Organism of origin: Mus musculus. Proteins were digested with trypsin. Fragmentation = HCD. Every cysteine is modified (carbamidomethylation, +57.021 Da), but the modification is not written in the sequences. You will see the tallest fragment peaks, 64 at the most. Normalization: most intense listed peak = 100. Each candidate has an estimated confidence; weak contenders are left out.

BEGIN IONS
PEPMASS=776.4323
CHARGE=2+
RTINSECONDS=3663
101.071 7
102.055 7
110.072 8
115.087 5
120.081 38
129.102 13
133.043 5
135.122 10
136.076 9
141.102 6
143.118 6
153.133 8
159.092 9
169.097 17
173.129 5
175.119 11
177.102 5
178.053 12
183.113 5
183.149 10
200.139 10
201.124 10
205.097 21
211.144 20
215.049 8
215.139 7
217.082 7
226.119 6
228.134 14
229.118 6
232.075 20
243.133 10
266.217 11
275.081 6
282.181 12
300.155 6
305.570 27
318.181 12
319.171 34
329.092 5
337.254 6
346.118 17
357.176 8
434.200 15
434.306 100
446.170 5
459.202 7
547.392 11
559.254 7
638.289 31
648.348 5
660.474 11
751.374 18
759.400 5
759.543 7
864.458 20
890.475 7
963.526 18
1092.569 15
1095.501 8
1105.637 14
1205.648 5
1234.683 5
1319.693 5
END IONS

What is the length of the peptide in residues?
The peptide is 14 residues long.

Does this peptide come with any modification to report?
Yes, the peptide bears a heavy SILAC label on K14.

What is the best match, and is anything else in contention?
FGLEGCEVLIPALK[Label:13C(6)], 99%

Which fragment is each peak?
  434.306 y4
  120.081 immonium F
  205.097 b2
  1105.637 y10
  318.181 b3
  282.181 int(IPA)
  547.392 y5
  266.217 y2
  660.474 y6
  135.122 y1-H2O
  153.133 y1
  357.176 int(GLEG)
  759.543 y7
  102.055 immonium E
  300.155 int(GLE)
  337.254 y3
  446.170 int(GCEV)
  1234.683 y11
  133.043 immonium C(cam)
  177.102 a2

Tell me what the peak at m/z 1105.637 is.
For m/z 1105.637, the assignment is y10: the last 10 residues (GCEVLIPALK), charge 1+.

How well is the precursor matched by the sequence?
Computed m/z 776.4310, giving +1.7 ppm error.

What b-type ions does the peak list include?
b2 and b3.

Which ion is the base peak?
Peak at m/z 434.306, assigned y4: the last 4 residues (PALK), charge 1+.